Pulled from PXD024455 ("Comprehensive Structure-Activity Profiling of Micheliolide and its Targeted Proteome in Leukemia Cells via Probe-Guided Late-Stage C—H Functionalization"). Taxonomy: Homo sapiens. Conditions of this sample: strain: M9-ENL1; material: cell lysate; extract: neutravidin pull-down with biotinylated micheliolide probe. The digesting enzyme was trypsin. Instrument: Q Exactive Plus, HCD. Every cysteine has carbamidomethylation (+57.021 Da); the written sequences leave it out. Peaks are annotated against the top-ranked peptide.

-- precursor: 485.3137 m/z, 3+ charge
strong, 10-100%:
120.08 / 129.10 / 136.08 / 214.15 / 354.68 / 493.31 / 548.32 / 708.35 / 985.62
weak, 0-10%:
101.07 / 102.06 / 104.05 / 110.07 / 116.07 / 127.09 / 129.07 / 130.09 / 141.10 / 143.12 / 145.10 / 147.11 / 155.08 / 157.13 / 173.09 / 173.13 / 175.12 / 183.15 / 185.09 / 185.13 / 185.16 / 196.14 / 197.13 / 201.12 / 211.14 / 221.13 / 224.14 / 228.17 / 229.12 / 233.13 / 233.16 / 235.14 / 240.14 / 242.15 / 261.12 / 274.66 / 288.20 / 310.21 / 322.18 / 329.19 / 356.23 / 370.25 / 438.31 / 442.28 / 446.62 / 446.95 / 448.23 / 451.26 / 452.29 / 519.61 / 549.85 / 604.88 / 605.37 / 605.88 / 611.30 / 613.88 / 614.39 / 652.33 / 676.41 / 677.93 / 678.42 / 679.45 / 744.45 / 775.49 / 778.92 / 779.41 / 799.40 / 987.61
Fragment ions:
y1+	175.12
y2+	288.20
y3+	451.26
y4+	548.32
y4++	274.66
y5+	676.41
y6+	775.49
y8+	985.62
y8++	493.31
y9++	549.85
y10++	613.88
y11++	677.93
b2+	228.17
b3+	356.23
b6+	679.45
y10-NH3++	605.37
b2-NH3+	211.14
b4-NH3+	452.29
internal PLV	310.21
internal KQL	370.25
internal PLVK	438.31
Imm-Q	101.07
Imm-Y	136.08
y10-NH3++ isotope	605.88
Leading candidate: VKQLPLVKPYLR
Match confidence: near certain, 99%
Also possible: n/a
Formula: C70H120N18O15 | Intensity explained: 33% | Bonds covered: 10 of 11 | Source protein: Clathrin heavy chain 1 (CLTC, Q00610) | Position in protein: 1442-1453 | Protein's organism: Homo sapiens | Order not shown by the fragments: P5-L6